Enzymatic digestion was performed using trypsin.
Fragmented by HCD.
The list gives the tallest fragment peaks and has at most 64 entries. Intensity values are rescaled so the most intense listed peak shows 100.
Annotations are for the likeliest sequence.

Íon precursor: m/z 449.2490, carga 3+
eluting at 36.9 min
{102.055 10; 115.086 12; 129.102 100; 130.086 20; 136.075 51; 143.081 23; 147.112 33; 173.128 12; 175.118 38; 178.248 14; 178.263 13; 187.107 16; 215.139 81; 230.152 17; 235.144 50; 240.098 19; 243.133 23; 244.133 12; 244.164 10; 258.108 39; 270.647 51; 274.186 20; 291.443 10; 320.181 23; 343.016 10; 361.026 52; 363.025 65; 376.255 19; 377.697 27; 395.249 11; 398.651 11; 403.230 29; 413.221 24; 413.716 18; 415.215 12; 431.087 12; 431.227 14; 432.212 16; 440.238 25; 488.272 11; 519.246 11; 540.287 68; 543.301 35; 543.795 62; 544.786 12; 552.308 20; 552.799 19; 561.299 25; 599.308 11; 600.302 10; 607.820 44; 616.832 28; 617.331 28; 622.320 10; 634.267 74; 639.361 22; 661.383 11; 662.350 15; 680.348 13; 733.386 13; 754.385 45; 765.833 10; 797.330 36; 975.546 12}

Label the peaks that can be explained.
{"147.112": "y1", "376.255": "y3", "661.383": "y6", "395.249": "y7^2+", "975.546": "y9", "488.272": "y9^2+", "552.308": "y10^2+", "616.832": "y11^2+", "243.133": "b2", "129.102": "y1-18", "130.086": "y1-17", "543.301": "y10-18^2+", "543.795": "y10-17^2+", "607.820": "y11-18^2+", "215.139": "a2", "102.055": "Imm-E", "617.331": "y11^2+ 13C"}

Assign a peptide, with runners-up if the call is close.
LEQADKDAVTKK
Probability correct: 99%
Next best: none in contention
Likely co-fragmented peptide: AADVHEVR, 2+, precursor 448.73. Ions: b2 143.081, y1 175.118, b3 258.108, y2 274.186, y3 403.230, y4 540.287, y6 754.385